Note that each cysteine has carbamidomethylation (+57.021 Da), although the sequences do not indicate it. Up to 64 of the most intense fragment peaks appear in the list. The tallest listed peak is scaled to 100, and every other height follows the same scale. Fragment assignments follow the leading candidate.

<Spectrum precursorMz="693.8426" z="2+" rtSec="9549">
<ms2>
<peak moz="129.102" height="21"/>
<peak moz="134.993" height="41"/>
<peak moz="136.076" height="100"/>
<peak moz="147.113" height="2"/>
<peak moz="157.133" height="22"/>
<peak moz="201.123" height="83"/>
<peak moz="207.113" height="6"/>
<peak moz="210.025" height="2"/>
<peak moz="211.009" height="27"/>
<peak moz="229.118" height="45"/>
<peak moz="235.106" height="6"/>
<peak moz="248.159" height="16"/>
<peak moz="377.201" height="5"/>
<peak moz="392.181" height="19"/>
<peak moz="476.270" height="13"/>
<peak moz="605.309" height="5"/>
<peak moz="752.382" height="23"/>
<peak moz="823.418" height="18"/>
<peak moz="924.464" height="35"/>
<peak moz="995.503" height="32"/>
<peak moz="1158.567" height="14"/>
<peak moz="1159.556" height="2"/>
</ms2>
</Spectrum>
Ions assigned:
m/z 147.113: y1
m/z 248.159: y2
m/z 377.201: y3
m/z 476.270: y4
m/z 605.309: y5
m/z 752.382: y6
m/z 823.418: y7
m/z 924.464: y8
m/z 995.503: y9
m/z 1158.567: y10
m/z 229.118: b2
m/z 392.181: b3
m/z 129.102: y1-H2O
m/z 201.123: a2
m/z 207.113: internal-YA-CO
m/z 235.106: internal-YA
m/z 136.076: Imm-Y
Candidate: DLYATAFEVETK - 99%
Calculated monoisotopic mass: 1385.6715 Da | Intensity explained: 82% | Bond coverage: 10 of 11 | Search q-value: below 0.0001 | From protein: Ribonucleoside-diphosphate reductase (nrdA, Q88NM8) | Position in protein: 846-857 | Organism: Pseudomonas putida | Neutral mass: 1385.671 Da

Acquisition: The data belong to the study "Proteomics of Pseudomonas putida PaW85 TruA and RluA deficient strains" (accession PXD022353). The analysed material came from Pseudomonas putida KT2440. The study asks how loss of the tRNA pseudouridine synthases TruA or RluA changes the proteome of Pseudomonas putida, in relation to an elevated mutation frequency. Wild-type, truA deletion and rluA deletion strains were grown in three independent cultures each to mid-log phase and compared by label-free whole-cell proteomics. The sample: strain: PaW85 (KT2440 isogenic); material: whole cells; genotype: rluA deletion; medium: M9 glucose + casamino acids; time: mid-log phase. The protein sample was treated with trypsin for digestion. Acquisition instrument: LTQ Orbitrap XL.